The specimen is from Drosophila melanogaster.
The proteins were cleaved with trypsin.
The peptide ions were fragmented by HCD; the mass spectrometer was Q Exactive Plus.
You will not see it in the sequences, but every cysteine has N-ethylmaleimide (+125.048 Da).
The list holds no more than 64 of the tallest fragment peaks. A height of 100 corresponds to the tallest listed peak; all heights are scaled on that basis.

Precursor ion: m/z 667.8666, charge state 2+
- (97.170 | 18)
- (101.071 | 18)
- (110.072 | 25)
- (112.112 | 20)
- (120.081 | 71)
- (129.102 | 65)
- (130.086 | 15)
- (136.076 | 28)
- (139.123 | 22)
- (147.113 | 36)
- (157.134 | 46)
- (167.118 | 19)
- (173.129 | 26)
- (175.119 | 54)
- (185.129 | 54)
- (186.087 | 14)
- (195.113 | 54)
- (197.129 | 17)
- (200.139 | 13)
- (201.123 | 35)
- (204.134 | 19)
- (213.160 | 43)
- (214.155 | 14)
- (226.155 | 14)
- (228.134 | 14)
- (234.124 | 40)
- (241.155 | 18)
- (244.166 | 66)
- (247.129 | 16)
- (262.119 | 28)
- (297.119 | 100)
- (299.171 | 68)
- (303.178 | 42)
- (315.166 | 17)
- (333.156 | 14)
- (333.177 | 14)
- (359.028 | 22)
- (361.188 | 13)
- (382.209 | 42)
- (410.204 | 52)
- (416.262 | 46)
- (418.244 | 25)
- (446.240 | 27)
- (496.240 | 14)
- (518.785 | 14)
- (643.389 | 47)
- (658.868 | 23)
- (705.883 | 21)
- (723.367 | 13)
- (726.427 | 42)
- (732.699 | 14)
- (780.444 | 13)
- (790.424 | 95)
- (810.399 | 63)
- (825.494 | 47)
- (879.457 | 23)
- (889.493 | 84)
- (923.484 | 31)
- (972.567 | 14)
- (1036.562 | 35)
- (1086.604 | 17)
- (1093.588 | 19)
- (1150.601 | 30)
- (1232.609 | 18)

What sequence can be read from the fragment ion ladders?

The precursor at m/z 667.8666 with charge 2+ has a neutral mass of 1333.719 Da.

The y ladder begins at 19.018 (water plus a proton) and is read from the C-terminus:
y1 175.119: +156.101 = R
y2 303.178: +128.059 = Q
y3 416.262: +113.084 = L/I
y5 643.389: +227.127 = a gap that may be A + R, or L/I + N, or Q + V (this step gives no order)
y6 790.424: +147.035 = M(+15.99)
y7 889.493: +99.069 = V
y8 1036.562: +147.069 = F
y9 1150.601: +114.039 = N
Mass difference, last y ion to MH+: 184.12 = a gap that may be A + L/I (this step gives no order)

From a start of one proton (1.007), the b ions read from the N-terminal end:
b2 185.129: +184.122 = a gap that may be A + L/I (this step gives no order)
b3 299.171: +114.042 = N
b4 446.240: +147.069 = F

What the steps support is [184.122 Da]NFVM(+15.99)[227.127 Da]LQR; they leave the rest open. Any L could be I.

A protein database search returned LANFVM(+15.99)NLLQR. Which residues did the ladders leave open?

LA weighs 184.121, for the gap of 184.122.
NL weighs 227.127, for the gap of 227.127.
Calculated mass 1333.718 Da; observed 1333.719 Da.

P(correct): 0.99
Peaks accounted for: immonium Q at 101.071; immonium F at 120.081; a2 at 157.134; b2-18 at 167.118; y1 at 175.119; b2 at 185.129; b3 at 299.171; y2 at 303.178; int(ANF) at 333.156; int(NFV) at 361.188; y3 at 416.262; a4 at 418.244; b4 at 446.240; y8(2+) at 518.785; y5 at 643.389; y6-64 at 726.427; y6 at 790.424; y7-64 at 825.494; y7 at 889.493; y8-64 at 972.567; y8 at 1036.562; y9-64 at 1086.604; y9 at 1150.601